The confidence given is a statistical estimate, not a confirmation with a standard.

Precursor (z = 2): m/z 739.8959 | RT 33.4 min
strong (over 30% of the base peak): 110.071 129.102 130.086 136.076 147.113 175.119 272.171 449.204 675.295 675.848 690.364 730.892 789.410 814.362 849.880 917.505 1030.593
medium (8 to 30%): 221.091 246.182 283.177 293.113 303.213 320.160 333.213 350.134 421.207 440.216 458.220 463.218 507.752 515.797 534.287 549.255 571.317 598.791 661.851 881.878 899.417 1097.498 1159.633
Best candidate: VGYELKDEIERK
Certainty: confident, 99%
Chemical formula: C65H107N17O22 | Monoisotopic mass: 1477.7777 Da | Mass error: -0.3 ppm | Bond coverage: 8 of 11 | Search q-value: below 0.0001 | From protein: U4/U6 small nuclear ribonucleoprotein Prp31 (Prpf31, Q8CCF0) | Position in protein: 316-327 | Taxon: Mus musculus | Order not fixed by the main ion series: D7-E10
Peak assignments: 136.076 Imm-Y; 129.102 a_2; 789.410 y_6; 147.113 y_1; 917.505 y_7; 690.364 y_11 2+; 449.204 b_4; 130.086 y_1-NH3; 1030.593 y_8; 730.892 precursor-H2O 2+; 661.851 y_10 2+; 320.160 b_3; 350.134 GYE internal; 293.113 YE internal; 303.213 y_2; 515.797 y_8 2+; 421.207 a_4; 1159.633 y_9; 571.317 y_9-H2O 2+; 221.091 GY internal; 463.218 GYEL internal

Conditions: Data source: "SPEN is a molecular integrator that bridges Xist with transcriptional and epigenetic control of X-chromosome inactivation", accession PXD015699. The sample is from Mus musculus. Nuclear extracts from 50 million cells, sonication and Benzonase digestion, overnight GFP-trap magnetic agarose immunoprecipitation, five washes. The sample: material: nuclear extract; extract: GFP-trap immunoprecipitate. Digestion enzyme: trypsin. Instrument and fragmentation method: Q Exactive HF-X, HCD.